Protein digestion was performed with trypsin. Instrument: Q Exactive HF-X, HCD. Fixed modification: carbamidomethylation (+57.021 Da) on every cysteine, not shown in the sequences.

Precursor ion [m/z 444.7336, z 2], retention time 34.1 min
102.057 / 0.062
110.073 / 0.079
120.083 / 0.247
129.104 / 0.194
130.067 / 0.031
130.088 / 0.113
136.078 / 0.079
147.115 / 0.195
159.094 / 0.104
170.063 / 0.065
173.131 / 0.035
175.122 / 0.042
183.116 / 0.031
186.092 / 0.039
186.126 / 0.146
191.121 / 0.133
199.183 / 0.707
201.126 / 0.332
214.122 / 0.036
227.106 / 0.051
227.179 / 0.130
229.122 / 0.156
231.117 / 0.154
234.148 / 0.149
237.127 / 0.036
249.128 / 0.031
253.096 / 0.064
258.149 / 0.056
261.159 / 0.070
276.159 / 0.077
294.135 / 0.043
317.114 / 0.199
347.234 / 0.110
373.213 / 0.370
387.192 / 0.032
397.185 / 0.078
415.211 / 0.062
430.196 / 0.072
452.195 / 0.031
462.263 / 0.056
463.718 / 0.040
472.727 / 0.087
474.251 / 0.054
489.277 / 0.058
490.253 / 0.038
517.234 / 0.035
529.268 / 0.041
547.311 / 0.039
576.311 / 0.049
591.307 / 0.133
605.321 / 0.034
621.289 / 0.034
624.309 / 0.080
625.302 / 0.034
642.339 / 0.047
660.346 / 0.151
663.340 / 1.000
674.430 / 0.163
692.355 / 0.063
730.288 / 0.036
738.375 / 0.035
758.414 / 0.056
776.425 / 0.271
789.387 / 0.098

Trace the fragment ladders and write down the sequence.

The precursor's neutral mass is 887.453 Da, given m/z 444.7336 and charge 2+.

y ladder from the C-terminus, baseline water + proton = 19.018:
y1 147.115: +128.097 = K
y2 276.159: +129.044 = E
y3 373.213: +97.054 = P
y5 660.346: +287.133 = a mass that would fit M + R, or T + W
y6 789.387: +129.041 = E
Gap between the last y ion and the whole peptide (MH+): 99.07 = V

Together the steps give VE{287.133}PEK, with each open stretch written as its mass.

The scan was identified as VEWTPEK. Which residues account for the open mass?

WT accounts for the 287.133 gap (calc. 287.127).
Peptide mass: 887.439 Da (calculated).

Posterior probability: 99%
Ion assignments: {"373.213": "y3", "201.126": "a2", "147.115": "y1", "129.104": "y1-H2O", "229.122": "b2", "660.346": "y5", "130.088": "y1-NH3", "159.094": "immonium W", "789.387": "y6", "276.159": "y2", "102.057": "immonium E", "258.149": "y2-H2O", "642.339": "y5-H2O"}